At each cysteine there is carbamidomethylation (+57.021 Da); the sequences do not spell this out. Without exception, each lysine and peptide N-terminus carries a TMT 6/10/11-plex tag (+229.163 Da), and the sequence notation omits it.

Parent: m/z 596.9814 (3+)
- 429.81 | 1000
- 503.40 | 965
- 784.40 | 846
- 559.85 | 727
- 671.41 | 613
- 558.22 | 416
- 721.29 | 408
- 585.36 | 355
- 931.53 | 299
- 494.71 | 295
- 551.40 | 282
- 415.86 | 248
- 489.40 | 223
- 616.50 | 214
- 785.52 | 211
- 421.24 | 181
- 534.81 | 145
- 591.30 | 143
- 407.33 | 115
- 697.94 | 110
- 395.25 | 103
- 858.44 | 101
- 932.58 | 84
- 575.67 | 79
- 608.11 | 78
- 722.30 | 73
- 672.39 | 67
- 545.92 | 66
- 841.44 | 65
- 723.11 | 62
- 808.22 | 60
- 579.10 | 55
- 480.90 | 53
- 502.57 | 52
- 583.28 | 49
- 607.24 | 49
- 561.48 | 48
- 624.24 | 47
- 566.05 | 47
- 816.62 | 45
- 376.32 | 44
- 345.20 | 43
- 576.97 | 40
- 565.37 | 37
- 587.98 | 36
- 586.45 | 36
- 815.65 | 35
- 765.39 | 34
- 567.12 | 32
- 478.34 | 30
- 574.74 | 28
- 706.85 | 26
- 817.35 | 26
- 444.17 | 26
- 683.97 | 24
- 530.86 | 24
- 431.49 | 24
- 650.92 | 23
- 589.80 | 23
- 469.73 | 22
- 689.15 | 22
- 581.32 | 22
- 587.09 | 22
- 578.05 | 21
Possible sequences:
1) DVYNHFLLYYGR	99%
Mass error: +1.4 ppm
Explained intensity: 71%
Source protein: Transcription elongation factor SPT6 (SUPT6H, Q7KZ85)
Residues: 462-473
Organism: Homo sapiens
Measured neutral mass: 1787.922 Da
What each peak is:
- 429.81 | 1000 = b_5^2
- 503.40 | 965 = b_6^2
- 784.40 | 846 = y_6
- 559.85 | 727 = b_7^2
- 671.41 | 613 = y_5
- 558.22 | 416 = y_4
- 721.29 | 408 = b_4
- 585.36 | 355 = ?
- 931.53 | 299 = y_7
- 494.71 | 295 = b_6-NH3^2 or b_6-H2O^2
- 551.40 | 282 = ?
- 415.86 | 248 = ?
- 489.40 | 223 = ?
- 616.50 | 214 = b_8^2
- 785.52 | 211 = y_6 isotope
- 421.24 | 181 = ?
- 534.81 | 145 = y_8^2
- 591.30 | 143 = prec-H2O^3
- 407.33 | 115 = ?
- 697.94 | 110 = b_9^2
- 395.25 | 103 = y_3
- 858.44 | 101 = b_5
- 932.58 | 84 = y_7 isotope
- 575.67 | 79 = ?
- 608.11 | 78 = ?
- 722.30 | 73 = b_4 isotope
- 672.39 | 67 = y_5 isotope
- 545.92 | 66 = ?
- 841.44 | 65 = b_5-NH3
- 723.11 | 62 = ?
- 808.22 | 60 = ?
- 579.10 | 55 = ?
- 480.90 | 53 = ?
- 502.57 | 52 = ?
- 583.28 | 49 = ?
- 607.24 | 49 = ?
- 561.48 | 48 = ?
- 624.24 | 47 = ?
- 566.05 | 47 = ?
- 816.62 | 45 = ?
- 376.32 | 44 = ?
- 345.20 | 43 = b_1
- 576.97 | 40 = ?
- 565.37 | 37 = ?
- 587.98 | 36 = ?
- 586.45 | 36 = ?
- 815.65 | 35 = ?
- 765.39 | 34 = ?
- 567.12 | 32 = ?
- 478.34 | 30 = ?
- 574.74 | 28 = ?
- 706.85 | 26 = ?
- 817.35 | 26 = ?
- 444.17 | 26 = ?
- 683.97 | 24 = ?
- 530.86 | 24 = ?
- 431.49 | 24 = ?
- 650.92 | 23 = ?
- 589.80 | 23 = ?
- 469.73 | 22 = ?
- 689.15 | 22 = ?
- 581.32 | 22 = ?
- 587.09 | 22 = ?
- 578.05 | 21 = ?

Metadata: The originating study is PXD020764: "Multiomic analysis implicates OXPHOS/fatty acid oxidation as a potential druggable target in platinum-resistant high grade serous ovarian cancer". The sample was sourced from Homo sapiens. Recorded for this sample: material: cells; health: high grade serous ovarian cancer; extract: acetyl-lysine peptide enrichment (acetylome); multiplexed conditions: cell line pairs (platinum-sensitive and resistant), carboplatin 8 h, 24 h or vehicle, plus bridge channel. Cleavage enzyme: trypsin. Mass spectrometer Orbitrap Fusion, fragmentation CID. Fragment tolerance: 0.5 m/z.